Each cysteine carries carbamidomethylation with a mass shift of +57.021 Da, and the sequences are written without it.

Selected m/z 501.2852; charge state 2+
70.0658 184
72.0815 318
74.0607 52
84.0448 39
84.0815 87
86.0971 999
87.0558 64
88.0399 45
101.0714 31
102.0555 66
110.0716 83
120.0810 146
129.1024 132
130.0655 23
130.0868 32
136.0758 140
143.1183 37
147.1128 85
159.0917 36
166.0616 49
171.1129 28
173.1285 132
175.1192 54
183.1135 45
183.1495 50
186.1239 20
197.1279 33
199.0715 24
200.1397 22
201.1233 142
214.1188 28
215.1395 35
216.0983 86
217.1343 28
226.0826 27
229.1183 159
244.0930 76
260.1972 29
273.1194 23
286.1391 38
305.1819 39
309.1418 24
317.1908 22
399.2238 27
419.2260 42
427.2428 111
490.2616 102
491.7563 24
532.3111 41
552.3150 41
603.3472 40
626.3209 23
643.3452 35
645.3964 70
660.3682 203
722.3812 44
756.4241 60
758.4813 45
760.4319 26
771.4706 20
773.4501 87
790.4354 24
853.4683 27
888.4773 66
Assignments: y1 +K = 147.1128, y3 +TG = 305.1819, y4 +N = 419.2260, y5 +A = 490.2616, y6 +I = 603.3472, y7 +G = 660.3682, y8 +I = 773.4501, y9 +D = 888.4773, b2 +ID = 229.1183, b4 +IG = 399.2238, y1-18 = 129.1024, y1-17 = 130.0868, y2-18 = 186.1239, y7-17 = 643.3452, y8-17 = 756.4241, a2 = 201.1233, internal-IG-28 = 143.1183, internal-IG = 171.1129, internal-NT = 216.0983, internal-NTG = 273.1194, internal-DIG = 286.1391, T immonium = 74.0607, K-17 immonium = 84.0815, L/I immonium = 86.0971, N immonium = 87.0558, D immonium = 88.0399
Shortlist:
  IDIGIANTGK, probability 99%
Formula: C43H76N12O15
Monoisotopic mass: 1000.5553 Da
Precursor mass error: +0.5 ppm
Bonds covered: 8 of 9

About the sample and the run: Source organism: Homo sapiens. Experimental condition: run type: fraction series; strain: Hep3B; material: cells; health: hepatocellular carcinoma; method: Q Exactive, data-dependent LC-MS/MS; fraction: fraction 5. The data were collected using HCD fragmentation.